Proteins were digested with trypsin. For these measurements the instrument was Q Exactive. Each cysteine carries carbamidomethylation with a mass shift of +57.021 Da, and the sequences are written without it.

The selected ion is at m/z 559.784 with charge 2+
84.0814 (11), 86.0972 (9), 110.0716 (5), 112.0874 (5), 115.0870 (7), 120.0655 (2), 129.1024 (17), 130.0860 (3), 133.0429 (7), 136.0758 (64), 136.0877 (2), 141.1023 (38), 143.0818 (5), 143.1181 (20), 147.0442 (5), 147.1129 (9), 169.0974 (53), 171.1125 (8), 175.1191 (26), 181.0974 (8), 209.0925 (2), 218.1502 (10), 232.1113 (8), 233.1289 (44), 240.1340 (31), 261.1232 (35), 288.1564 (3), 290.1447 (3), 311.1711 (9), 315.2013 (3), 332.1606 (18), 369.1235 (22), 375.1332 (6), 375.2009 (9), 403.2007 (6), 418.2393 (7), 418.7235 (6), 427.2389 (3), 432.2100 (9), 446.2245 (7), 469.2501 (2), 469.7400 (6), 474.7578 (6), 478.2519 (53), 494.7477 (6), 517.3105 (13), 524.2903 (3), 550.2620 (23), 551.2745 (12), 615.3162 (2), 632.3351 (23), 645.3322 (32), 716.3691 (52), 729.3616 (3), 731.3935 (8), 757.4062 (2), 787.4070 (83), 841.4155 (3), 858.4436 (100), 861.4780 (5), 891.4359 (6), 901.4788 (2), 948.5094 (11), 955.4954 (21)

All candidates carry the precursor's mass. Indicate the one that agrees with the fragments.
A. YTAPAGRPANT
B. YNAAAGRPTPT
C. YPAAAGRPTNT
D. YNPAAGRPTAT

Candidate C.

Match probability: 0.99
Fragment matches: 120.07 -> y1 | 432.21 -> y4 | 645.33 -> y6 | 716.37 -> y7 | 787.41 -> y8 | 858.44 -> y9 | 955.50 -> y10 | 478.25 -> y10(2+) | 261.12 -> b2 | 332.16 -> b3 | 403.20 -> b4 | 841.42 -> y9-NH3 | 469.25 -> y10-H2O(2+) | 469.74 -> y10-NH3(2+) | 233.13 -> a2 | 375.20 -> a4 | 551.27 -> parent-NH3(2+) | 115.09 -> int(AA-CO) | 141.10 -> int(PA-CO) | 143.08 -> int(AA) | 169.10 -> int(PA) | 240.13 -> int(PAA) | 311.17 -> int(PAAA) | 524.29 -> int(PAAAGR) | 112.09 -> immonium R-NH3 | 136.08 -> immonium Y